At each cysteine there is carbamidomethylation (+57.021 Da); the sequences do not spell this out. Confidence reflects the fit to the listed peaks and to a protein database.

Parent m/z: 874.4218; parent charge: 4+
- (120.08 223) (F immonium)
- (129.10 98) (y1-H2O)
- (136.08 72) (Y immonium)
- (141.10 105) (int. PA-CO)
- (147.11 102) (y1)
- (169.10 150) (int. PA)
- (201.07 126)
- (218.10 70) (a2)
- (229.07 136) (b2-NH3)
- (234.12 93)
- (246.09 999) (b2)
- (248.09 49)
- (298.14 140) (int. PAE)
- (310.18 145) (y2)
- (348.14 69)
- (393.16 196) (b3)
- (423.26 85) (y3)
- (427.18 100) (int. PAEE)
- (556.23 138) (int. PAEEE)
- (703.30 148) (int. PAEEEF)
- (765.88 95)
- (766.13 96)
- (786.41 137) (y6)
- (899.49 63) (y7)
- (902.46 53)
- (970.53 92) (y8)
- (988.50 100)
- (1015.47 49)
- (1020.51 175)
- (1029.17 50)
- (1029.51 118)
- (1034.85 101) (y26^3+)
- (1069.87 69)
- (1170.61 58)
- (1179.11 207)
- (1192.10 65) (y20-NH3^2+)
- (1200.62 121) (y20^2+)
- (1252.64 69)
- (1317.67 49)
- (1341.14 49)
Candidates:
#1 MNFPAEEEFPDLTK(carb)HNNHMAKALTFDIYK (confidence 0.15)
#2 MNFPAEEEFPDLTKHNNHMAK(carb)ALTFDIYK (confidence 0.15)

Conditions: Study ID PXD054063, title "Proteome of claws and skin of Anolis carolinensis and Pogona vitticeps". The study's record names Anolis carolinensis and Pogona vitticeps. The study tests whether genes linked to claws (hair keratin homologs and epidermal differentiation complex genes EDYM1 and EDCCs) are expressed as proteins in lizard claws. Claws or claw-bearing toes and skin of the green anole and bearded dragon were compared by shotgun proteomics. Sample details: material: back skin. For digestion, trypsin was used. How were the spectra acquired? On Orbitrap Exploris 480, using HCD.